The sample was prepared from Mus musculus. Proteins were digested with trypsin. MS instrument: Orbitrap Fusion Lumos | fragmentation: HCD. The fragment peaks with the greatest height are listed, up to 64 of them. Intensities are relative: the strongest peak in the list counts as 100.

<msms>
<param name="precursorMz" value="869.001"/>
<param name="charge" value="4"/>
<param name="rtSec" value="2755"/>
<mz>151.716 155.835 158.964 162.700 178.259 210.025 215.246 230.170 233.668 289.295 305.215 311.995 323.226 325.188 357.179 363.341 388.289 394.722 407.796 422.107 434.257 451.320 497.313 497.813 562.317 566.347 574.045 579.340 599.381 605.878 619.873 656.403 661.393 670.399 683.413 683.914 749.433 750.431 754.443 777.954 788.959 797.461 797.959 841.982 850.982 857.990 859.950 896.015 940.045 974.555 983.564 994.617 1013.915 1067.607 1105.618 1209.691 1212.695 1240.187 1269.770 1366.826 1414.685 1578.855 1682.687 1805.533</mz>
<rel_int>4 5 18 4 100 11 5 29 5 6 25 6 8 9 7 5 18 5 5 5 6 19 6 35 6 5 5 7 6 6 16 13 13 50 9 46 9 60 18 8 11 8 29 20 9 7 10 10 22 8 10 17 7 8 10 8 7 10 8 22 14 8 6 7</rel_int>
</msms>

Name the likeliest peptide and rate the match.
[TMTpro]-EQK[TMTpro]PFTPASPVQSTPSK[TMTpro]PSDK[TMTpro] 0.99

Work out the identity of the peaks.
y1: 451.320
y2: 566.347
y4: 750.431
y6: 1269.770
y7: 1366.826
y7++: 683.914
y9++: 777.954
y10++: 841.982
y12++: 940.045
y13++: 983.564
y15++: 1067.607
y18++: 1240.187
y20+++: 1013.915
b1: 434.257
b2: 562.317
b3: 994.617
b3++: 497.813
b5++: 619.873
b6++: 670.399
b8++: 754.443
b9++: 797.959
b11++: 896.015
y13-H2O++: 974.555
b6-H2O++: 661.393
b9-H2O++: 788.959
PVQ internal: 325.188
TPAS internal: 357.179
whole tag: 305.215

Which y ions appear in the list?
y1, y2, y4, y6, y7, y9, y10, y12, y13, y15, y18 and y20.

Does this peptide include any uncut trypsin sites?
Missed cleavages: none.

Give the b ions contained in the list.
b1, b2, b3, b5, b6, b8, b9 and b11.